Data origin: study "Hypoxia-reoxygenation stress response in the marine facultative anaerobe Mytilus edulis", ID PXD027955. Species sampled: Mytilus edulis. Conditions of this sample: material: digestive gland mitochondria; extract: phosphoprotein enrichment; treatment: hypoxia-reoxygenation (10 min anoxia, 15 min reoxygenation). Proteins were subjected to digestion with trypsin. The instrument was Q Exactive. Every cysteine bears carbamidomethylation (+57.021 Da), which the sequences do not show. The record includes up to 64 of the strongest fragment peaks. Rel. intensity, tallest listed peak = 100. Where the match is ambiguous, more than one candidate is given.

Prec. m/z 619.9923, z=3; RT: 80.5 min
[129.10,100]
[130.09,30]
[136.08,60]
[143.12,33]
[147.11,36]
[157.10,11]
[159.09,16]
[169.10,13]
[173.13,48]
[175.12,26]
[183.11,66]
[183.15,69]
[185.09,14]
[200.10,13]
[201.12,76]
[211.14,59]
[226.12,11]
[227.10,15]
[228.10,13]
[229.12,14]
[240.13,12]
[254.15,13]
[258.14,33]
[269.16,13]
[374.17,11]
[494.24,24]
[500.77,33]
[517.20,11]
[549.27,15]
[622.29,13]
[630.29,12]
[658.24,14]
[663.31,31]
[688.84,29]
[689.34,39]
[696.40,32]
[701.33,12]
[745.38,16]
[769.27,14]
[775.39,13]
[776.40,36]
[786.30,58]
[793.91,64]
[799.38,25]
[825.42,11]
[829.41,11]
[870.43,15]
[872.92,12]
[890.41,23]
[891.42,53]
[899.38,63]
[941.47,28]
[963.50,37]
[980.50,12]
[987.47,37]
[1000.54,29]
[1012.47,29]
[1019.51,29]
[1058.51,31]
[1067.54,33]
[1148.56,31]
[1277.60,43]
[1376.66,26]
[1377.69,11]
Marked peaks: 147.11 [y(1)+] | 549.27 [y(4)+] | 663.31 [y(5)+] | 776.40 [y(6)+] | 891.42 [y(7)+] | 1019.51 [y(8)+] | 1148.56 [y(9)+] | 1277.60 [y(10)+] | 1376.66 [y(11)+] | 688.84 [y(11)++] | 745.38 [y(12)++] | 793.91 [y(13)++] | 829.41 [y(14)++] | 201.12 [b(2)+] | 129.10 [y(1)-H2O+] | 130.09 [y(1)-NH3+] | 258.14 [y(2)-H2O+] | 630.29 [y(10)-H2O++] | 183.11 [b(2)-H2O+] | 254.15 [b(3)-H2O+] | 173.13 [a(2)+] | 517.20 [int NCLE] | 689.34 [y(11)++ isotope]
Rank 1: LSAPLVEEKDINCLEK
Conf.: 99%
Monoisotopic mass: 1856.9554 Da; Share of listed intensity explained: 46%; Bonds covered: 12 of 15; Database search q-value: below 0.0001; Source protein: NPC1 (MEDL_44549, A0A8S3TDE6); Position in protein: 353-368; Neutral mass: 1856.955 Da; Residues whose order the peaks leave open: L1-S2, C13-E15